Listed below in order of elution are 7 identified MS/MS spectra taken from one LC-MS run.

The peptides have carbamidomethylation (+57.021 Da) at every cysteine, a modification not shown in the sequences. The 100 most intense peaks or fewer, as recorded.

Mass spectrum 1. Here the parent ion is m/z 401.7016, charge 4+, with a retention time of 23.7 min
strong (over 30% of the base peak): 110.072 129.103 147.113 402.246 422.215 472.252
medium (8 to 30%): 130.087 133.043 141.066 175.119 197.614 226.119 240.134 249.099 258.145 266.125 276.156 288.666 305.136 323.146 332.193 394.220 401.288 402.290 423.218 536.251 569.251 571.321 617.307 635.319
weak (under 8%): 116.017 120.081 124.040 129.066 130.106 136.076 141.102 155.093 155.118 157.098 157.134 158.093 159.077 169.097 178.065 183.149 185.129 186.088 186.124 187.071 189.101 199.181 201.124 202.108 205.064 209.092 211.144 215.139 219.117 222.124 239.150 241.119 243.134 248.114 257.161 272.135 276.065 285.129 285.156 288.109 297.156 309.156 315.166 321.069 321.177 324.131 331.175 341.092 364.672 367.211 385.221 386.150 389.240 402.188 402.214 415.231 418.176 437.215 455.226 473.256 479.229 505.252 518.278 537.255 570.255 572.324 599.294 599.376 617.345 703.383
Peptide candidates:
  HQGVM(+15.99)VGIMVGM(+15.99)GQK, probability 0.98
Precursor error: +5.8 ppm | Precursor neutral mass: 1602.777 Da | Order taken from the database: H1-Q2, V6-M9, G13-Q14
Identified fragments:
mz,ion
110.07,Imm-H
129.10,y1-H2O
130.09,y1-NH3
130.11,y1-H2O+i
147.11,y1
248.11,b2-H2O
249.10,b2-NH3
257.16,y2-H2O
258.15,y2-NH3
266.13,b2
285.13,b5^2
285.16,int(QGV)
305.14,b3-H2O
315.17,y3-NH3
323.15,b3
332.19,y3
394.22,a4
415.23,y4-CH4SO
422.22,b4
423.22,b4+i
472.25,y5-CH4SO
473.26,y5-CH4SO+i
479.23,y4
505.25,b5-CH4SO
536.25,y5
537.26,y5+i
569.25,b5
570.26,b5+i
571.32,y6-CH4SO
572.32,y6-CH4SO+i
635.32,y6

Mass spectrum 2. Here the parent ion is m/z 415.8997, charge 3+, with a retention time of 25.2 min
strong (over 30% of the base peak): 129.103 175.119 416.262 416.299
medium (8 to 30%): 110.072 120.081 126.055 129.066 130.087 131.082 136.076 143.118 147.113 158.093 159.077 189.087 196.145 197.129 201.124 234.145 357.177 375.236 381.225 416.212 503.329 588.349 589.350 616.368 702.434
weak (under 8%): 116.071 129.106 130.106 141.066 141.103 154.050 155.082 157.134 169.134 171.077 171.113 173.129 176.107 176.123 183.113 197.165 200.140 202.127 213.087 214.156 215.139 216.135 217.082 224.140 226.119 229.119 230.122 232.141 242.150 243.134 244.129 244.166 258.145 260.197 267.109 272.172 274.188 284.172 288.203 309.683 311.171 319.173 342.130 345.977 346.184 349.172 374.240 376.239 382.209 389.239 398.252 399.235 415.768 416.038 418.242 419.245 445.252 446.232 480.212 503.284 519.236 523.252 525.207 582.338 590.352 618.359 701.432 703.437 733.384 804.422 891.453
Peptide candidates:
  QILSADDKTVR, probability 0.99
Precursor error: +3.9 ppm | Precursor neutral mass: 1244.677 Da | Order taken from the database: Q1-I2
Identified fragments:
mz,ion
158.09,y1-NH3
175.12,y1
176.12,y1+i
214.16,a2
224.14,b2-H2O
242.15,b2
274.19,y2
309.68,y5^2
375.24,y3
376.24,y3+i
446.23,y8^2
503.33,y4
618.36,y5
733.38,y6
804.42,y7
891.45,y8

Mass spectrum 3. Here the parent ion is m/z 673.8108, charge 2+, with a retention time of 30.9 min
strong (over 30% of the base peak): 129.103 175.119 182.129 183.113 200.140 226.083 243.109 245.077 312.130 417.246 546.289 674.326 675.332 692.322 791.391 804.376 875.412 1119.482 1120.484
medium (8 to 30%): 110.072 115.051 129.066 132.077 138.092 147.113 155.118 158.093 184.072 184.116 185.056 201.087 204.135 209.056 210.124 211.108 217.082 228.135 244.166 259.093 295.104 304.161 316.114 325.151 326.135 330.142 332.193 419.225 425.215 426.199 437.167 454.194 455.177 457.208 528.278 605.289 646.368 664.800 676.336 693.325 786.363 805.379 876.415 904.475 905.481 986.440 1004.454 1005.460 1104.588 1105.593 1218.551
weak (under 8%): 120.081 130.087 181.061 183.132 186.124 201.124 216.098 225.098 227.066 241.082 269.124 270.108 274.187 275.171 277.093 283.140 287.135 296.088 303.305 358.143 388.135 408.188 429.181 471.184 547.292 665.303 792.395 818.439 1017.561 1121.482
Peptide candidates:
  QVDEAEEEIER, probability 0.99
Precursor error: +5.4 ppm | Precursor neutral mass: 1345.607 Da | Order taken from the database: none
Identified fragments:
mz,ion
158.09,y1-NH3
175.12,y1
200.14,a2
210.12,b2-H2O
211.11,b2-NH3
228.14,b2
287.14,y2-NH3
304.16,y2
316.11,int(DEA)
325.15,b3-H2O
326.14,b3-NH3
388.14,int(EEE)
417.25,y3
454.19,b4-H2O
455.18,b4-NH3
528.28,y4-H2O
546.29,y4
547.29,y4+i
664.80,precursor-H2O^2
665.30,precursor-H2O^2+i
786.36,y6-H2O
804.38,y6
805.38,y6+i
875.41,y7
876.42,y7+i
986.44,y8-H2O
1004.45,y8
1005.46,y8+i
1119.48,y9
1120.48,y9+i
1121.48,y9+2i
1218.55,y10
Apparently also in the isolation window: NQSIIVSGESGAGK, 2+, precursor 673.85. Ions: y1 147.11, y2 204.14, b2 243.11, y3 275.17, b3 330.14, y4 332.19, y5 419.23, y7 605.29, y8 692.32, y9 791.39, y10 904.48, y11 1017.56, y12 1104.59

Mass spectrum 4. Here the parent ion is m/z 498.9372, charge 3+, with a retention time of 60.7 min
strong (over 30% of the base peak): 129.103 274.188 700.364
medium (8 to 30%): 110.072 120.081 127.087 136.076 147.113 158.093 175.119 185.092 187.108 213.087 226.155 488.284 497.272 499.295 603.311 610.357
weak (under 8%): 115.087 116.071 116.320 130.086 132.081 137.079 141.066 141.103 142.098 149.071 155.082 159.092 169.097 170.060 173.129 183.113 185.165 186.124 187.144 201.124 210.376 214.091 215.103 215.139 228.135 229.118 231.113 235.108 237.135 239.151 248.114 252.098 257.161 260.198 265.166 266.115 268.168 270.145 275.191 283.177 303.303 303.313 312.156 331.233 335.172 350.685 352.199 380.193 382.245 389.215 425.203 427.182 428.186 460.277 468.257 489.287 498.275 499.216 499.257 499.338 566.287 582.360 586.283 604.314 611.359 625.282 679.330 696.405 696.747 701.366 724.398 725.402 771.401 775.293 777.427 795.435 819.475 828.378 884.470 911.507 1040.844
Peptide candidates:
  GPKVDINAPDVDVR, probability 0.99
Precursor error: +4.0 ppm | Precursor neutral mass: 1493.790 Da | Order taken from the database: G1-P2
Identified fragments:
mz,ion
127.09,a2
141.10,int(AP-CO)
155.08,b2
158.09,y1-NH3
169.10,int(AP)
175.12,y1
183.11,b4-NH3^2
185.09,int(PD-CO)
187.11,int(VD-CO)
201.12,int(DI-CO)
213.09,int(PD)
214.09,int(PD)+i
215.10,int(VD)
226.16,int(PK)
228.14,int(IN)
229.12,int(DI)
257.16,y2-NH3
265.17,b3-H2O
274.19,y2
275.19,y2+i
283.18,b3
312.16,int(PDV)
350.69,y6^2
382.25,b4
389.22,y3
427.18,int(PDVD)
428.19,int(PDVD)+i
488.28,y4
489.29,y4+i
497.27,b5
498.28,b5+i
582.36,a6
586.28,y5-NH3
603.31,y5
604.31,y5+i
610.36,b6
611.36,b6+i
696.41,a7
700.36,y6
701.37,y6+i
724.40,b7
725.40,b7+i
771.40,y7
777.43,b8-H2O
795.44,b8

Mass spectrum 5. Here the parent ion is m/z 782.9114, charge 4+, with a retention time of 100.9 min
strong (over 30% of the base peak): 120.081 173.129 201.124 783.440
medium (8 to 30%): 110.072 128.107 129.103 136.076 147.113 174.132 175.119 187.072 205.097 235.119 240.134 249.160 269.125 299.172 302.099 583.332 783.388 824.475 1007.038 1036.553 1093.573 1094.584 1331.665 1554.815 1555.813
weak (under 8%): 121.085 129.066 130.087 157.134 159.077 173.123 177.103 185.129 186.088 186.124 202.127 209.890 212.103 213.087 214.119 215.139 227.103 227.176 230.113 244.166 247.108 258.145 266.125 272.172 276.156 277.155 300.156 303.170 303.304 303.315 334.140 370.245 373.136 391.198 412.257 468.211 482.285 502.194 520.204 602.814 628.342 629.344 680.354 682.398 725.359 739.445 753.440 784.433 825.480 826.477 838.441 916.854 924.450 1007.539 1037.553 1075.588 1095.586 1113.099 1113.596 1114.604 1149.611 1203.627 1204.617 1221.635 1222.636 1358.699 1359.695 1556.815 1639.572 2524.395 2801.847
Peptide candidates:
  SIFGEDALANVSIEKPVHQGPDAAVTGHIR, probability 0.90
Precursor error: +3.7 ppm | Precursor neutral mass: 3127.616 Da | Order taken from the database: S1-I2, F3-A9, N10-K15, P16-V17, P21-D22, G27-I29
Identified fragments:
mz,ion
110.07,Imm-H
120.08,Imm-F
121.09,Imm-F+i
157.13,int(AL-CO)
159.08,int(TG)
173.13,a2
174.13,a2+i
175.12,y1
177.10,int(FG-CO)
185.13,int(AL)
186.09,int(AN)
186.12,int(NV-CO)
187.07,int(GE)
201.12,b2
202.13,b2+i
205.10,int(FG)
213.09,int(PD)
214.12,int(NV)
240.13,int(EK-H2O)
258.15,int(EK)
266.13,int(HQ)
299.17,int(LAN)
300.16,int(DAL)
302.10,int(GED)
334.14,int(FGE)
373.14,int(GEDA)
482.29,y4
583.33,y5
602.81,y12-NH3^2
682.40,y6
753.44,y7
824.48,y8
825.48,y8+i
826.48,y8+2i
1036.55,y10
1037.55,y10+i
1093.57,y11
1094.58,y11+i
1095.59,y11+2i
1113.10,y21^2
1113.60,y21^2+i
1203.63,y12-H2O
1204.62,y12-NH3
1221.64,y12
1222.64,y12+i
1358.70,y13
1359.70,y13+i
1554.82,y15
1555.81,y15+i
1556.82,y15+2i

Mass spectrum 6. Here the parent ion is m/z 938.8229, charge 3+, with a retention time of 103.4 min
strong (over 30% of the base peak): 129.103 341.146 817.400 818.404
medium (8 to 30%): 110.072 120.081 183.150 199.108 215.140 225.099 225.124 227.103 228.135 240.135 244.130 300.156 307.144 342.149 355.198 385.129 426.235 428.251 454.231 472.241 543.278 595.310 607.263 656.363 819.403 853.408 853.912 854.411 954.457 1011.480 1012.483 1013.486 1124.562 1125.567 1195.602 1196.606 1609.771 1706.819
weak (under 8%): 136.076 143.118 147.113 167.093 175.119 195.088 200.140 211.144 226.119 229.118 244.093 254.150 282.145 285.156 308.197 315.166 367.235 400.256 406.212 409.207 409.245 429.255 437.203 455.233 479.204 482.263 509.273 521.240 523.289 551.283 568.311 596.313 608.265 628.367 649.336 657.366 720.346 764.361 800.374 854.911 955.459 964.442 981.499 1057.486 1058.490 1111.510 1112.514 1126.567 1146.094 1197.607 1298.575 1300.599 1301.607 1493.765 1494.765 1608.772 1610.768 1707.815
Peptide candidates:
  ELGLNPEKVNINGGAIALGHPLGASGCR, probability 0.90
Precursor error: -4.9 ppm | Precursor neutral mass: 2813.447 Da | Order taken from the database: E1-G3, L4-N12, G13-I16, G23-A24, S25-C27
Identified fragments:
mz,ion
110.07,Imm-H
175.12,y1
215.14,a2
225.12,b2-H2O
282.15,b3-H2O
285.16,int(GLN)
300.16,b3
341.15,int(NPE)
342.15,int(NPE)+i
355.20,int(PEK)
409.21,y8^2
426.24,int(PLGAS)
454.23,int(LNPE)
455.23,int(LNPE)+i
479.20,y4
482.26,b9-NH3^2
509.27,b5-H2O
568.31,int(PEKVN)
607.26,y6
608.27,y6+i
720.35,y7
800.37,y8-NH3
817.40,y8
818.40,y8+i
819.40,y8+2i
954.46,y9
955.46,y9+i
1011.48,y10
1012.48,y10+i
1013.49,y10+2i
1124.56,y11
1125.57,y11+i
1126.57,y11+2i
1195.60,y12
1196.61,y12+i
1197.61,y12+2i
1493.77,y16
1494.77,y16+i

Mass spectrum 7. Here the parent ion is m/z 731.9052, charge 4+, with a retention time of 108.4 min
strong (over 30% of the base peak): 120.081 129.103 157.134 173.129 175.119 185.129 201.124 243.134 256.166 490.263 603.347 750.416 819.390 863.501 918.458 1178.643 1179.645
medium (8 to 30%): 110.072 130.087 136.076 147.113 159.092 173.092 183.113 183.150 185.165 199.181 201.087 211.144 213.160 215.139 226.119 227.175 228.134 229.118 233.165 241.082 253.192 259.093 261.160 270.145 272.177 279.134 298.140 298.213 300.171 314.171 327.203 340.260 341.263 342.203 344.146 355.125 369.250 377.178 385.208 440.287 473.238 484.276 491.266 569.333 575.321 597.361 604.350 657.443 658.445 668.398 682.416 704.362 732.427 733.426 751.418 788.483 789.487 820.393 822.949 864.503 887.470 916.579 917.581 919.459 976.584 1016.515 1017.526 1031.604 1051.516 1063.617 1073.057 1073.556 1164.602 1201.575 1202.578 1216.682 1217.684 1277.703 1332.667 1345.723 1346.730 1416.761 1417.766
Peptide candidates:
  IAIAALEVLEEENLAENADKMGAILRK, probability 0.99
Precursor error: +7.8 ppm | Precursor neutral mass: 2923.592 Da | Order taken from the database: I1-A2, L6-E7, V8-L14, N17-A18, G22-R26
Identified fragments:
mz,ion
129.10,y1-H2O
130.09,y1-NH3
147.11,y1
157.13,a2
185.13,b2
298.21,b3
369.25,b4
440.29,b5
657.44,y6
658.45,y6+i
682.42,b7
788.48,y7
789.49,y7+i
916.58,y8
917.58,y8+i
1031.60,y9
1216.68,y11
1217.68,y11+i
1345.72,y12
1346.73,y12+i
1416.76,y13
1417.77,y13+i

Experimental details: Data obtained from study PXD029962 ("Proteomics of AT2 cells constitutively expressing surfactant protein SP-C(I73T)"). Material from Mus musculus was analysed. Experimental condition: strain: C57BL/6J; material: isolated lung alveolar type 2 cells; genotype: wild type (WT/CreERT). enzyme=trypsin. The measurements used Q Exactive HF as the mass spectrometer and HCD for fragmentation.